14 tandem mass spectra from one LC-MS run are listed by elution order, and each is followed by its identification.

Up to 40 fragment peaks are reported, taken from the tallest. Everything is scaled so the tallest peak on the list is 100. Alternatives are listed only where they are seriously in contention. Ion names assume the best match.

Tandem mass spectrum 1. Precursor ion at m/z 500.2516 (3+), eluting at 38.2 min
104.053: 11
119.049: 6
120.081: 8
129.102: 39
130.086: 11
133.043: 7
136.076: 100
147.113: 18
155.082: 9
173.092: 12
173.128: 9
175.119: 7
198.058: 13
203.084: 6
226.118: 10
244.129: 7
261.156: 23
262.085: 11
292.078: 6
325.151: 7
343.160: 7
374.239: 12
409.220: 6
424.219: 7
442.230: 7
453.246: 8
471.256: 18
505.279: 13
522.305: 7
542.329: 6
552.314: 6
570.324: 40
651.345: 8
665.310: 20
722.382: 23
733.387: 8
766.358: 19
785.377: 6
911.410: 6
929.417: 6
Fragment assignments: 147.11 = y1 | 261.16 = y2 | 374.24 = y3 | 505.28 = y4 | 665.31 = y5 | 766.36 = y6 | 929.42 = y7 | 471.26 = b5 | 570.32 = b6 | 733.39 = b7 | 129.10 = y1-H2O | 130.09 = y1-NH3 | 244.13 = y2-NH3 | 911.41 = y7-H2O | 453.25 = b5-H2O | 552.31 = b6-H2O | 542.33 = a6 | 155.08 = PG internal | 262.09 = TC(cam) internal | 292.08 = C(cam)M internal | 343.16 = PGST internal | 442.23 = PGSTV internal | 104.05 = imm. M | 133.04 = imm. C(cam) | 136.08 = imm. Y
Top hit: KPGSTVYTC(cam)MLNK, probability 0.99
Calculated mass: 1497.7320 Da | Neutral mass: 1497.733 Da

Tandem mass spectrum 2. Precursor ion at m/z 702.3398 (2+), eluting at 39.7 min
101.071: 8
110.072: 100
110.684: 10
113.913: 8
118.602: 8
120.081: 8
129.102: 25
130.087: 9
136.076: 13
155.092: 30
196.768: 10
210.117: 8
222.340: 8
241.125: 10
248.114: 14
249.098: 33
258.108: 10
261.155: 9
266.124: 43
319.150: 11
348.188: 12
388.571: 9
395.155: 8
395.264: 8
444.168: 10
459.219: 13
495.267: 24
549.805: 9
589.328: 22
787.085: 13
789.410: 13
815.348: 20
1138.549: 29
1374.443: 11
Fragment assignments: 261.16 = y2 | 348.19 = y3 | 589.33 = y5 | 789.41 = y7 | 1138.55 = y10 | 266.12 = b2 | 815.35 = b7 | 129.10 = y1-H2O | 130.09 = y1-NH3 | 459.22 = y4-NH3 | 248.11 = b2-H2O | 249.10 = b2-NH3 | 319.15 = b3-H2O | 101.07 = imm. Q | 110.07 = imm. H | 120.08 = imm. F
Top hit: HQAFMAELQSNK, probability 0.90
Calculated mass: 1402.6663 Da | Neutral mass: 1402.665 Da

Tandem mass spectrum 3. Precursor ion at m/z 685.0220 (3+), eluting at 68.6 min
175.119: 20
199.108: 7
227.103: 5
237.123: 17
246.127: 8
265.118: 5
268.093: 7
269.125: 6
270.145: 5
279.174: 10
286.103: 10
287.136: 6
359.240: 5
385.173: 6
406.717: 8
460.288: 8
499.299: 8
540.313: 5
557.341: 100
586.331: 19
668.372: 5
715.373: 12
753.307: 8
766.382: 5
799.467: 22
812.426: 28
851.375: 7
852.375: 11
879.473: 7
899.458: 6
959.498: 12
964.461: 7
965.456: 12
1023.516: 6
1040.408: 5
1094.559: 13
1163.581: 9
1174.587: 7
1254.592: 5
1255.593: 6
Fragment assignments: 175.12 = y1 | 359.24 = y3 | 460.29 = y4 | 557.34 = y5 | 279.17 = y5^2+ | 799.47 = y7 | 959.50 = y8 | 1174.59 = y11 | 287.14 = b3 | 766.38 = b8 | 879.47 = b9 | 1023.52 = b11 | 1094.56 = b12 | 1254.59 = b13 | 540.31 = y5-NH3 | 668.37 = y6-H2O | 269.13 = b3-H2O | 199.11 = PT internal | 227.10 = EP internal | 270.15 = PTA internal | 1255.59 = b13 M+1
Top hit: ASQIGAHTLSGAC(cam)LEPTALR, probability 0.99
Calculated mass: 2052.0422 Da | Neutral mass: 2052.044 Da

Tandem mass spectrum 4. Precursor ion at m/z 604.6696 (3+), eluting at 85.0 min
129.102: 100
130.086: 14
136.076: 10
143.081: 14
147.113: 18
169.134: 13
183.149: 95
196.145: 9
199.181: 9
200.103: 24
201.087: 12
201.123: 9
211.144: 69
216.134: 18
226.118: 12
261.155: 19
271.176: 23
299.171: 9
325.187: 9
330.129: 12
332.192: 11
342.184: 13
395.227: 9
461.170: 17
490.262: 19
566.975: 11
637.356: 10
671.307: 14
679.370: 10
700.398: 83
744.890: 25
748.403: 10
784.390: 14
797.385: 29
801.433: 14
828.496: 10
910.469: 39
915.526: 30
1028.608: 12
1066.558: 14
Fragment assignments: 147.11 = y1 | 261.16 = y2 | 332.19 = y3 | 490.26 = y5 | 700.40 = y7 | 828.50 = y8 | 915.53 = y9 | 1028.61 = y10 | 679.37 = y13^2+ | 744.89 = y14^2+ | 801.43 = y15^2+ | 566.98 = y16^3+ | 211.14 = b2 | 784.39 = b7 | 129.10 = y1-H2O | 130.09 = y1-NH3 | 183.15 = a2 | 143.08 = AA internal | 201.09 = AE internal | 201.12 = IS internal | 216.13 = SK internal | 330.13 = AEE internal | 342.18 = PLM internal | 461.17 = MAEE internal | 671.31 = PLMAEE internal
Top hit: LPLMAEEISKPLSAANK, probability 0.99
Calculated mass: 1810.9863 Da | Neutral mass: 1810.987 Da

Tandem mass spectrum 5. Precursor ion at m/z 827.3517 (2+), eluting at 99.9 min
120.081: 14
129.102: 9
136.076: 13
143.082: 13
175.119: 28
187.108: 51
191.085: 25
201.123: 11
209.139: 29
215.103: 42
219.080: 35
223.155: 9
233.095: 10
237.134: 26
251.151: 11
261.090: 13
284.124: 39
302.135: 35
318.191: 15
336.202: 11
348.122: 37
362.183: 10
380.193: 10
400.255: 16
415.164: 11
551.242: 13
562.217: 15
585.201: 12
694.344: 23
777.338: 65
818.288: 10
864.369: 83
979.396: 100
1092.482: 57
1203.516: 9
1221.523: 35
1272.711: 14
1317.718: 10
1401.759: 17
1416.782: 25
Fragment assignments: 175.12 = y1 | 551.24 = y4 | 777.34 = y6 | 864.37 = y7 | 979.40 = y8 | 1092.48 = y9 | 1221.52 = y10 | 215.10 = b2 | 302.14 = b3 | 562.22 = b5 | 1203.52 = y10-H2O | 284.12 = b3-H2O | 415.16 = b4-H2O | 187.11 = a2 | 191.09 = SM-CO internal | 219.08 = SM internal | 233.10 = ME-CO internal | 261.09 = ME internal | 348.12 = SME internal
Top hit: DVSMEIDSPENMMR, probability 0.99
Calculated mass: 1652.6844 Da | Neutral mass: 1652.689 Da

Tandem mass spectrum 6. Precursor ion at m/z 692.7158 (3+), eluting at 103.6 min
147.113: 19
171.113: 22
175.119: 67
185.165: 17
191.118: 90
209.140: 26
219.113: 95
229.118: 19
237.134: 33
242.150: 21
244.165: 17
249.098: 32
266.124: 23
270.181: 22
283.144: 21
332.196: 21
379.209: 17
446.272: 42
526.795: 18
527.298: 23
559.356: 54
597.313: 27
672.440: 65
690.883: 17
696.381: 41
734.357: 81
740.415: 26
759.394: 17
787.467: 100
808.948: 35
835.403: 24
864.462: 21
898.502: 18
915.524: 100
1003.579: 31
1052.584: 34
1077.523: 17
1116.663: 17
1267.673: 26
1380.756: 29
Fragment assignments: 175.12 = y1 | 446.27 = y4 | 559.36 = y5 | 672.44 = y6 | 787.47 = y7 | 915.52 = y8 | 1052.58 = y9 | 526.80 = y9^2+ | 1267.67 = y11 | 1380.76 = y12 | 690.88 = y12^2+ | 740.42 = y13^2+ | 808.95 = y14^2+ | 219.11 = b2 | 332.20 = b3 | 597.31 = b5 | 696.38 = b6 | 759.39 = b13^2+ | 898.50 = y8-NH3 | 864.46 = y15-NH3^2+ | 191.12 = a2 | 209.14 = HV-CO internal | 229.12 = DL internal | 237.13 = HV internal | 242.15 = LQ internal | 266.12 = QH internal | 379.21 = LQH internal | 527.30 = y9^2+ M+1
Top hit: AFLQHVLSQHQDLLSAIR, probability 0.99
Calculated mass: 2075.1276 Da | Neutral mass: 2075.126 Da

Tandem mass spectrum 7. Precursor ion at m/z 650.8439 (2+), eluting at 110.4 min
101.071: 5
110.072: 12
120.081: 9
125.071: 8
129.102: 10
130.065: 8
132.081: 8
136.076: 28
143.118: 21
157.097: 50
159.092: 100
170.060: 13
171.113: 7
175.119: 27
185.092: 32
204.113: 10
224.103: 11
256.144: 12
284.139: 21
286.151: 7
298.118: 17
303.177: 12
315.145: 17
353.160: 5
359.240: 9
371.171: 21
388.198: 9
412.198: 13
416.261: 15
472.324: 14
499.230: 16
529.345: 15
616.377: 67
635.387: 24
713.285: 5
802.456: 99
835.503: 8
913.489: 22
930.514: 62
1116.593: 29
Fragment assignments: 175.12 = y1 | 303.18 = y2 | 416.26 = y3 | 529.35 = y4 | 616.38 = y5 | 802.46 = y6 | 930.51 = y7 | 1116.59 = y8 | 185.09 = b2 | 371.17 = b3 | 499.23 = b4 | 286.15 = y2-NH3 | 913.49 = y7-NH3 | 353.16 = b3-H2O | 157.10 = a2 | 256.14 = PW-CO internal | 284.14 = PW internal | 315.15 = WQ internal | 412.20 = PWQ internal | 101.07 = imm. Q | 159.09 = imm. W
Top hit: SPWQWSLIQR, probability 0.99
Calculated mass: 1299.6724 Da | Neutral mass: 1299.673 Da

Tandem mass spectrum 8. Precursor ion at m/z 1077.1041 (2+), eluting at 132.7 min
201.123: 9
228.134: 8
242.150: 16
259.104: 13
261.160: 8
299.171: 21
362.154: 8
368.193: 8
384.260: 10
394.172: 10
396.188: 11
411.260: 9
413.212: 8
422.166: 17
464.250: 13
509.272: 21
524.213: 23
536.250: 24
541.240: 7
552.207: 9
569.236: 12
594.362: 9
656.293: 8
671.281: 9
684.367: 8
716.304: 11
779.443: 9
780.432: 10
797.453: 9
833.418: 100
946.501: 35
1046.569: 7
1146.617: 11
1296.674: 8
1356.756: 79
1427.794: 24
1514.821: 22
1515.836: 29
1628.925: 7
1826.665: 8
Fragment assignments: 536.25 = y4 | 833.42 = y7 | 946.50 = y8 | 1146.62 = y10 | 1356.76 = y12 | 1427.79 = y13 | 1514.82 = y14 | 242.15 = b2 | 299.17 = b3 | 797.45 = b8 | 509.27 = b5-NH3 | 779.44 = b8-H2O | 780.43 = b8-NH3 | 201.12 = LS internal | 228.13 = LN internal | 411.26 = PLTV internal | 413.21 = QGLN internal | 1515.84 = y14 M+1
Top hit: LQGLNLSAPLTVLPTVTC(cam)QK, probability 0.90
Calculated mass: 2152.1926 Da | Neutral mass: 2152.194 Da

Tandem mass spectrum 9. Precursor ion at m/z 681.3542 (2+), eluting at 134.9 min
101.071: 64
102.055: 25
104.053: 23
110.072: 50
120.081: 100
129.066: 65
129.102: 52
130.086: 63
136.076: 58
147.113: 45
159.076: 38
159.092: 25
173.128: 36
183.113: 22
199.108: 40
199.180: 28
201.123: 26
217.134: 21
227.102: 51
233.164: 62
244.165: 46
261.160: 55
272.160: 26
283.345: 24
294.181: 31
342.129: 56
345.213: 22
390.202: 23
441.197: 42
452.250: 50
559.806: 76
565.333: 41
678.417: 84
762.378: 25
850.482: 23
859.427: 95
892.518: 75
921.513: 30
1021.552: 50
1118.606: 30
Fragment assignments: 147.11 = y1 | 294.18 = y2 | 452.25 = y4 | 565.33 = y5 | 678.42 = y6 | 892.52 = y8 | 1021.55 = y9 | 1118.61 = y10 | 559.81 = y10^2+ | 129.07 = b2 | 129.10 = y1-H2O | 130.09 = y1-NH3 | 101.07 = a2 | 159.08 = SA internal | 173.13 = LS-CO internal | 183.11 = LS-H2O internal | 199.11 = PE-CO internal | 201.12 = LS internal | 227.10 = PE internal | 272.16 = LSA internal | 342.13 = DPE internal | 441.20 = PEDV internal | 102.06 = imm. E | 120.08 = imm. F
Top hit: GADPEDVILSAFK, probability 0.99
Calculated mass: 1360.6874 Da | Neutral mass: 1360.694 Da

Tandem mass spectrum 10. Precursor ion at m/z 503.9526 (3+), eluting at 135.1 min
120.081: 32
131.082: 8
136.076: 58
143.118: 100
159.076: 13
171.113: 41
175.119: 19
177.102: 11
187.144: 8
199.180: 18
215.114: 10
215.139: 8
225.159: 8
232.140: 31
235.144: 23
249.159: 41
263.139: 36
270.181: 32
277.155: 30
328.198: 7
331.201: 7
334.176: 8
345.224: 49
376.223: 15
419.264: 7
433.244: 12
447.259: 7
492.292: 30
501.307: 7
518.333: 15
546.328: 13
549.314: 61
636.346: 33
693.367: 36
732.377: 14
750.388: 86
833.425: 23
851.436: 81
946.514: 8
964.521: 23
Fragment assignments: 175.12 = y1 | 232.14 = y2 | 345.22 = y3 | 492.29 = y4 | 549.31 = y5 | 636.35 = y6 | 693.37 = y7 | 750.39 = y8 | 851.44 = y9 | 964.52 = y10 | 171.11 = b2 | 270.18 = b3 | 433.24 = b4 | 546.33 = b5 | 215.11 = y2-NH3 | 328.20 = y3-NH3 | 732.38 = y8-H2O | 833.43 = y9-H2O | 946.51 = y10-H2O | 143.12 = a2 | 518.33 = a5 | 131.08 = TG-CO internal | 159.08 = TG internal | 187.14 = IT-CO internal | 215.14 = IT internal | 235.14 = VY-CO internal | 249.16 = YL-CO internal | 263.14 = VY internal | 277.16 = YL internal | 376.22 = LVY internal | 120.08 = imm. F | 136.08 = imm. Y
Top hit: GLVYLITGGSGFLGR, probability 0.99
Calculated mass: 1508.8351 Da | Neutral mass: 1508.836 Da

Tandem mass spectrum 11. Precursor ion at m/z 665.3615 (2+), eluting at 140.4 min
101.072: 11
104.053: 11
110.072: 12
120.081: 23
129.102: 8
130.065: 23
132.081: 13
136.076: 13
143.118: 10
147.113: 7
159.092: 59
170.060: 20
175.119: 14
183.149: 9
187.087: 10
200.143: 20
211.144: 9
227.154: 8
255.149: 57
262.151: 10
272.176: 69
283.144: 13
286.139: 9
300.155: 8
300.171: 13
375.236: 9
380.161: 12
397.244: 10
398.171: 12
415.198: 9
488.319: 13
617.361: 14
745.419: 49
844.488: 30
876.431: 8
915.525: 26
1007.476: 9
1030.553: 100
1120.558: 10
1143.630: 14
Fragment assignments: 175.12 = y1 | 262.15 = y2 | 375.24 = y3 | 488.32 = y4 | 617.36 = y5 | 745.42 = y6 | 844.49 = y7 | 915.53 = y8 | 1030.55 = y9 | 1143.63 = y10 | 300.17 = b2 | 415.20 = b3 | 272.18 = a2 | 286.14 = DAV internal | 300.16 = LDA internal | 101.07 = imm. Q | 159.09 = imm. W
Top hit: WLDAVQELLSR, probability 0.99
Calculated mass: 1328.7089 Da | Neutral mass: 1328.708 Da

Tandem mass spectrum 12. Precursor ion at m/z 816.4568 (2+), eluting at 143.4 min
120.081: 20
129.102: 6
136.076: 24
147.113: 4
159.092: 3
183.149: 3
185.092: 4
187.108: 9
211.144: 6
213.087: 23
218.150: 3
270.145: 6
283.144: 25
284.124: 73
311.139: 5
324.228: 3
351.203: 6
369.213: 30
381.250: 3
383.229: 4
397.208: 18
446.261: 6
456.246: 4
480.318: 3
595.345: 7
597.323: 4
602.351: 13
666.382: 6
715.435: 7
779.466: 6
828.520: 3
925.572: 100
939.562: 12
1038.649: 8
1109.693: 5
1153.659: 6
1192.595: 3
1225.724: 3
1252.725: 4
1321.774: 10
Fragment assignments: 147.11 = y1 | 446.26 = y4 | 602.35 = y6 | 715.44 = y7 | 828.52 = y8 | 925.57 = y9 | 1038.65 = y10 | 1109.69 = y11 | 1321.77 = y13 | 311.14 = b2 | 129.10 = y1-H2O | 283.14 = a2 | 183.15 = IP-CO internal | 185.09 = PD-CO internal | 211.14 = IP internal | 213.09 = PD internal | 284.12 = PDA internal | 324.23 = IPL internal | 381.25 = PLIG internal | 397.21 = PDAI internal | 480.32 = PLIGV internal | 595.35 = PLIGVD internal | 120.08 = imm. F | 136.08 = imm. Y
Top hit: YFPDAIPLIGVDALK, probability 0.99
Calculated mass: 1630.8970 Da | Neutral mass: 1630.899 Da

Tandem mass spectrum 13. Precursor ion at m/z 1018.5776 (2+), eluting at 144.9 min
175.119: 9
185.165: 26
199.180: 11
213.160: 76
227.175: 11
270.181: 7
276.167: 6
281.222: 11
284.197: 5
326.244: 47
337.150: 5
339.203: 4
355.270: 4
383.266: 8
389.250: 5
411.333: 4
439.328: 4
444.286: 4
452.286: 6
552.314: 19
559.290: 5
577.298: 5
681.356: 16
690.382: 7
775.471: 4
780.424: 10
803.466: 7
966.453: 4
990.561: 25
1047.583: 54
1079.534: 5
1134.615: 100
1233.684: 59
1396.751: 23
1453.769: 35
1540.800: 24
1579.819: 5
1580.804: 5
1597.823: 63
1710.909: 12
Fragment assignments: 175.12 = y1 | 276.17 = y2 | 389.25 = y3 | 552.31 = y4 | 681.36 = y5 | 780.42 = y6 | 990.56 = y8 | 1047.58 = y9 | 1134.62 = y10 | 1233.68 = y11 | 1396.75 = y12 | 1453.77 = y13 | 1540.80 = y14 | 1597.82 = y15 | 1710.91 = y16 | 213.16 = b2 | 326.24 = b3 | 439.33 = b4 | 803.47 = b8 | 1579.82 = y15-H2O | 1580.80 = y15-NH3 | 185.17 = a2 | 411.33 = a4 | 775.47 = a8 | 199.18 = LL-CO internal | 227.18 = LL internal | 284.20 = LLG internal
Top hit: VLLLGSGYVSGPIVEYLTR, probability 0.99
Calculated mass: 2035.1354 Da | Neutral mass: 2035.141 Da

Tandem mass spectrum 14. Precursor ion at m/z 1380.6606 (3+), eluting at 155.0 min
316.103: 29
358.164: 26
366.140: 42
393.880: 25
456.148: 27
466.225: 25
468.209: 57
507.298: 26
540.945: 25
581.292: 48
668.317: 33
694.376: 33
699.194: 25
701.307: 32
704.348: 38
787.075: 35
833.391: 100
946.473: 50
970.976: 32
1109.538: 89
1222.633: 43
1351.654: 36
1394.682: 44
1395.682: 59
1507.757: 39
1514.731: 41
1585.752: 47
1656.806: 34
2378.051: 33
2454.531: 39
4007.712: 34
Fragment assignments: 704.35 = y6 | 833.39 = y7 | 946.47 = y8 | 1222.63 = y10 | 1351.65 = y11 | 1514.73 = y12 | 1585.75 = y13 | 1656.81 = y14 | 2378.05 = y20 | 468.21 = b4 | 581.29 = b5 | 694.38 = b6 | 1109.54 = b10 | 1394.68 = b13 | 1507.76 = b14 | 1395.68 = b13 M+1
Top hit: (pyro)-QVQELIKDGDDAVIVGVFSDEQDAAYEIYIEAC(cam)NALR, probability 0.90
Calculated mass: 4138.9681 Da | Neutral mass: 4138.960 Da

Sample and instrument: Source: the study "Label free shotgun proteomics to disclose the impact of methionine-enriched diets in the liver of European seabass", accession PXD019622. Origin (species): Dicentrarchus labrax. Enzyme used for proteolysis: trypsin. Measured on Q Exactive.